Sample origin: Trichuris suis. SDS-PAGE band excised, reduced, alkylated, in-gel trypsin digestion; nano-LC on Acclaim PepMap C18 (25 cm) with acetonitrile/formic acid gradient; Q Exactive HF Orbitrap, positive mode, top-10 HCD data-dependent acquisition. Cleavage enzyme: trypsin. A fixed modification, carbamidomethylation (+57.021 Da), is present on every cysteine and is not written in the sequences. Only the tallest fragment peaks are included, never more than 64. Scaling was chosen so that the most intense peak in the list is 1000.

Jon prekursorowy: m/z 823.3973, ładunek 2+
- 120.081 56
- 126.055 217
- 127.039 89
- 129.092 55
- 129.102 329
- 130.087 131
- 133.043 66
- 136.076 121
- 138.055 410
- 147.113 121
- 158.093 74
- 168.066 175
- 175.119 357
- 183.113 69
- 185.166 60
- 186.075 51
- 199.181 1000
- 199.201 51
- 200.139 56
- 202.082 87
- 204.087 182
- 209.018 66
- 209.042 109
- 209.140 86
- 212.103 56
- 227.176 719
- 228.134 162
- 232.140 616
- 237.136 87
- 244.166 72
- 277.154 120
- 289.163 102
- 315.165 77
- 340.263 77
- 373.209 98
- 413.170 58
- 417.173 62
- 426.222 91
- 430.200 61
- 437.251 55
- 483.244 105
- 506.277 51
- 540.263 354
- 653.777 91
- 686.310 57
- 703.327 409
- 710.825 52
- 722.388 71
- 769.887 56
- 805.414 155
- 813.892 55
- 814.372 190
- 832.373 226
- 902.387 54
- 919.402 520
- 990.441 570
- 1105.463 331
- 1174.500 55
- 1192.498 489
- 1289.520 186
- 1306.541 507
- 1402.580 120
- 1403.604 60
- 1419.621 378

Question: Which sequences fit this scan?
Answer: LILNSDASEYGGHNR 0.99

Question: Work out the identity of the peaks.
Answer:
136.076 → immonium Y
158.093 → y1-17
175.119 → y1
199.181 → a2
200.139 → int LN-28
202.082 → int NS
227.176 → b2
228.134 → int LN
289.163 → y2
315.165 → int LNS
340.263 → b3
426.222 → y3
483.244 → y4
540.263 → y5
653.777 → y12^2
686.310 → y6-17
703.327 → y6
814.372 → y7-18
832.373 → y7
902.387 → y8-17
919.402 → y8
990.441 → y9
1105.463 → y10
1174.500 → y11-18
1192.498 → y11
1289.520 → y12-17
1306.541 → y12
1402.580 → y13-17
1419.621 → y13

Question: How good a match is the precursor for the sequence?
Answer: By calculation the m/z is 823.4001, which means an error of -3.4 ppm.

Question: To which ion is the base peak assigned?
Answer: The peak at m/z 199.181 is assigned to a2, which represents the first 2 residues (LI), charge 1+, minus CO.

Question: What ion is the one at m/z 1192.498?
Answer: You are looking at y11 at m/z 1192.498, which corresponds to the last 11 residues (SDASEYGGHNR), charge 1+.